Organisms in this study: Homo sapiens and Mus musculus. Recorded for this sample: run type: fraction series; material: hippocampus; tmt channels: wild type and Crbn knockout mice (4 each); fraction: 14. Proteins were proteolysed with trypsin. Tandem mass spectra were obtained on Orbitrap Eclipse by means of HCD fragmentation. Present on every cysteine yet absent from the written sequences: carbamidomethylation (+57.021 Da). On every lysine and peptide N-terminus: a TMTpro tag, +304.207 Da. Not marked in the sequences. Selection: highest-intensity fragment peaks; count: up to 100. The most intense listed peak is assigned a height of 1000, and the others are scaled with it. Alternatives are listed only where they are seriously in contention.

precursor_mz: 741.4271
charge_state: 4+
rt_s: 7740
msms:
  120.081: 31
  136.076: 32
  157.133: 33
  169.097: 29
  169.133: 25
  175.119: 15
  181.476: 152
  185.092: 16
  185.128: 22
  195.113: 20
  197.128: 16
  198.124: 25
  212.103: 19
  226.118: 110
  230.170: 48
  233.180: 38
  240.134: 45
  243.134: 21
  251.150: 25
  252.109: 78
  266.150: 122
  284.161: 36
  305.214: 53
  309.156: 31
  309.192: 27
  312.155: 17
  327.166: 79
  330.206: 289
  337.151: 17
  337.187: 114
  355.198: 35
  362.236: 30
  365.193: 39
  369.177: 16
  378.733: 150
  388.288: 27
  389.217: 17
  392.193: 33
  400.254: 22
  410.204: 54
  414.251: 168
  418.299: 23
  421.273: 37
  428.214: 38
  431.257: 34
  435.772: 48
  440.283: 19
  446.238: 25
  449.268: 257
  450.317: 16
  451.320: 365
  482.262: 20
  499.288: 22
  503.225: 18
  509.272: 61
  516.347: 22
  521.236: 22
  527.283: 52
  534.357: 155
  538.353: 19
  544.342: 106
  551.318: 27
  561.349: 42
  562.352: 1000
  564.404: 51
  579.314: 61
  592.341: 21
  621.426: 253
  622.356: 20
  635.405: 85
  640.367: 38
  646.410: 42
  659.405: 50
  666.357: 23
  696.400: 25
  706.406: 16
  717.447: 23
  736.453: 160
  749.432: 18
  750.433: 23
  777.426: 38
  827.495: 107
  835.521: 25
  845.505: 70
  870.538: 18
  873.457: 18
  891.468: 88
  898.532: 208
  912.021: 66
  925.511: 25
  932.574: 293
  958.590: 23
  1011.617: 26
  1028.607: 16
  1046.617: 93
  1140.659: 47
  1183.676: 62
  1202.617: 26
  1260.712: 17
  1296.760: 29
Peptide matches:
1) GSLPPAALEPQTTVIHNPVDGIK - 99%
Modified residues: only the fixed ones
Molecular formula: C121[13C]14H222N30[15N]4O39
Calculated mass: 2961.6785 Da
Error: +0.3 ppm
Matched intensity: 68%
From protein: Calcium/calmodulin-dependent protein kinase type II subunit beta (Camk2b, P28652)
Residues: 370-392
Protein's organism: Mus musculus
Measured neutral mass: 2961.679 Da
Residues whose order the peaks leave open: P5-A6, P10-V14
Fragment assignments: 157.133 [internal AL-CO], 169.097 [internal PA], 169.133 [internal PV-CO], 185.128 [internal AL], 195.113 [internal PP], 197.128 [internal PV], 198.124 [internal PQ-CO], 212.103 [internal NP], 226.118 [internal PQ], 240.134 [internal PAA], 243.134 [internal LE], 251.150 [internal IH], 252.109 [internal HN], 266.150 [internal PPA], 305.214 [intact tag], 309.156 [internal PQT-H2O], 312.155 [internal PVD], 327.166 [internal PQT], 337.187 [internal PPAA], 362.236 [b1], 365.193 [internal IHN], 369.177 [internal PVDG], 421.273 [a2], 428.214 [internal PQTT], 431.257 [b2-H2O], 449.268 [b2], 451.320 [y1], 482.262 [internal PAALE], 527.283 [internal PQTTV], 534.357 [a3], 544.342 [b3-H2O], 562.352 [b3], 564.404 [y2], 579.314 [internal PPAALE], 592.341 [y8^2], 621.426 [y3], 640.367 [y9-NH3^2], 659.405 [b4], 736.453 [y4], 827.495 [b6], 835.521 [y5], 870.538 [a7], 898.532 [b7], 912.021 [y14^2], 932.574 [y6], 1011.617 [b8], 1028.607 [y7-H2O], 1046.617 [y7], 1140.659 [b9], 1183.676 [y8], 1296.760 [y9]